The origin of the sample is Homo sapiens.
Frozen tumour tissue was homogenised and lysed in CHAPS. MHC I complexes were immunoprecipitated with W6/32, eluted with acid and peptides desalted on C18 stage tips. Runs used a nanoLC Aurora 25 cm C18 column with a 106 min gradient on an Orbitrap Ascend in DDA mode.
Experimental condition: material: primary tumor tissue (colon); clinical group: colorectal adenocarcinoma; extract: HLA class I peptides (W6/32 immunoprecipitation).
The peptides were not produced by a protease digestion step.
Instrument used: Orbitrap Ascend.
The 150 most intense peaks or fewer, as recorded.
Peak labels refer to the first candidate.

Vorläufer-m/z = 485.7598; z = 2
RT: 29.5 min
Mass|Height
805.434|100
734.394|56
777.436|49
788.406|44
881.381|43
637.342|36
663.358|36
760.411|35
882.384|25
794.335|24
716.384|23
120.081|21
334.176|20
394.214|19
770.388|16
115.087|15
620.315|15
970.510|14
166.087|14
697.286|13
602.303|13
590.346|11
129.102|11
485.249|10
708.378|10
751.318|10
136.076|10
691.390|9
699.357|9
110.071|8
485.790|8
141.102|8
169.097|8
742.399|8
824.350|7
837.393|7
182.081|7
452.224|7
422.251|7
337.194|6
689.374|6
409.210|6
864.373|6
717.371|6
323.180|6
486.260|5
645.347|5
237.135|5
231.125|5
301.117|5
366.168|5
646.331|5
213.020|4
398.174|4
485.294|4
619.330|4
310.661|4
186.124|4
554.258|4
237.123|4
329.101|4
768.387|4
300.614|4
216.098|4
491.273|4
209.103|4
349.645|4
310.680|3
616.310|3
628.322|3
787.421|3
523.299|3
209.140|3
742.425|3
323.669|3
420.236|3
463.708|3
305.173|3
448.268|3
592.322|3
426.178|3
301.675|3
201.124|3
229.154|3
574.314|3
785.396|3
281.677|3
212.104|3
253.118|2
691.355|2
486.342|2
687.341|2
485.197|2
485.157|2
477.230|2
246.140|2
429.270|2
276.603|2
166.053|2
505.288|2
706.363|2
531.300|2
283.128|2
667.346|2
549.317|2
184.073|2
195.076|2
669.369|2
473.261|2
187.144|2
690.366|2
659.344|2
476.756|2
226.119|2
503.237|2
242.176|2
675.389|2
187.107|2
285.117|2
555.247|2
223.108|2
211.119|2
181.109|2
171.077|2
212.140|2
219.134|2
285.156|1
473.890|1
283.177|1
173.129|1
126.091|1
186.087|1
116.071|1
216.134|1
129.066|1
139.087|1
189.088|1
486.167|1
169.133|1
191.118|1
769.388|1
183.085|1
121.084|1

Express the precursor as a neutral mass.
969.505 Da. Working: subtract the proton mass 1.00728 from the m/z, then multiply by 2.

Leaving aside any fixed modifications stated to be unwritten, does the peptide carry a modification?
No.

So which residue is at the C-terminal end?
Phenylalanine [F].

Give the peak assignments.
166.087: y1
237.123: y2
334.176: y3
785.396: y7
186.124: b2
323.180: b3
422.251: b4
523.299: b5
637.342: b6
734.394: b7
805.434: b8
169.097: b2-NH3
305.173: b3-H2O
505.288: b5-H2O
619.330: b6-H2O
620.315: b6-NH3
310.661: b6-NH3^2+
716.384: b7-H2O
717.371: b7-NH3
787.421: b8-H2O
788.406: b8-NH3
394.214: b8-H2O^2+
777.436: a8
476.756: precursor-H2O^2+
970.510: precursor
173.129: internal-VT-CO
201.124: internal-VT
209.140: internal-HV-CO
212.104: internal-NP
216.098: internal-TN
237.135: internal-HV
452.224: internal-HVTN
110.071: immonium H
120.081: immonium F
121.084: immonium F M+1

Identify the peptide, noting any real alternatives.
#1 GKHVTNPAF | secure